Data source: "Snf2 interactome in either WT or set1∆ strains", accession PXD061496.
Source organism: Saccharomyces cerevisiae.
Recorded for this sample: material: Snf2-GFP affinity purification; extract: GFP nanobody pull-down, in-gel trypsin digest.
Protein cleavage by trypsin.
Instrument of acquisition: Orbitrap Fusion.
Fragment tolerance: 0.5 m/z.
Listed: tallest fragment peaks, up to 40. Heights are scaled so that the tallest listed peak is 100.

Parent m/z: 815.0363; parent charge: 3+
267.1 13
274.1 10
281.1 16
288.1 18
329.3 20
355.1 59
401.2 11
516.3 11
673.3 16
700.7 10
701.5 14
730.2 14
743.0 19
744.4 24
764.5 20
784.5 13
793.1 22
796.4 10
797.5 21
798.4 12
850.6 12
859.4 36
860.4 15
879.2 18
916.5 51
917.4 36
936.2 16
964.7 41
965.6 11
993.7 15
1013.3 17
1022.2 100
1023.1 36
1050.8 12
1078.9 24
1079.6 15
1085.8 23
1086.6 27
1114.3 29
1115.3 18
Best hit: SEAIDGNGE[+57.0215]IKGENIDADNDGPR
ID confidence: tentative
Next best: SEAIDGNGEIKGE[+57.0215]NIDADNDGPR, speculative; SEAIDGNGEIK[+57.0215]GENIDADNDGPR, speculative
The peaks do not settle the modification site.
What each peak is for the leading candidate:
  288.1 b3
  329.3 y3
  401.2 b4
  516.3 b5
  673.3 y6
  744.4 y7 or b8
  793.1 b15^2+
  850.6 y15^2+ or b16^2+
  859.4 y8
  860.4 y8 13C
  879.2 y16^2+
  936.2 y17^2+
  964.7 y18^2+
  1022.2 y19^2+
  1078.9 y20^2+
  1086.6 y10 or b21^2+
  1114.3 y21^2+